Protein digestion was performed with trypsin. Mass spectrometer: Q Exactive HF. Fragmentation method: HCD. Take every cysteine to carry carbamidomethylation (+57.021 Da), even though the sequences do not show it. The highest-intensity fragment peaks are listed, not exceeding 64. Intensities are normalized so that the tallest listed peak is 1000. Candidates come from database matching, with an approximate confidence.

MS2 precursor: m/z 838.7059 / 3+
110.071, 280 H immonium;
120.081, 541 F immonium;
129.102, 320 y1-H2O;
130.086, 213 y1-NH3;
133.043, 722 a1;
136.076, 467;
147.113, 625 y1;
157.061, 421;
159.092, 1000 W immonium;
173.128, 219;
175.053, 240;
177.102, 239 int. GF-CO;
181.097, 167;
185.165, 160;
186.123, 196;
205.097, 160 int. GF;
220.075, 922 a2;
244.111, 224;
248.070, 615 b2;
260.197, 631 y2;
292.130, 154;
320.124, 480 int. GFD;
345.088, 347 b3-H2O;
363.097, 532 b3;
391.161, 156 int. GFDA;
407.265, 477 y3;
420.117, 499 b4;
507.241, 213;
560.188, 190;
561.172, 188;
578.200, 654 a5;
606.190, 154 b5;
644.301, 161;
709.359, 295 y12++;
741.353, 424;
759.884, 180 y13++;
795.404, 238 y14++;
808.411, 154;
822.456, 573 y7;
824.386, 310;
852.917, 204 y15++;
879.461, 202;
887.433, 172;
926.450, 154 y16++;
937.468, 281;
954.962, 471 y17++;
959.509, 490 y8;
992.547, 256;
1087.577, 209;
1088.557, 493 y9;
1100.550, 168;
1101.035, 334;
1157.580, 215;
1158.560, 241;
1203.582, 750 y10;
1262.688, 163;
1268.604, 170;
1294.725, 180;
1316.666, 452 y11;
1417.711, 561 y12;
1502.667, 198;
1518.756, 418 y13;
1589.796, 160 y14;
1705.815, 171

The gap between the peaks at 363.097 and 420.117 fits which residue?
The step is 57.020; glycine (G) has residue mass 57.021 and matches it.

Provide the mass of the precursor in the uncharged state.
Computed: 2513.096 Da. Method: (m/z − 1.00728) × 3.

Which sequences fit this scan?
#1 CSDGWGFDATTLDEHGNMLFLK - 99%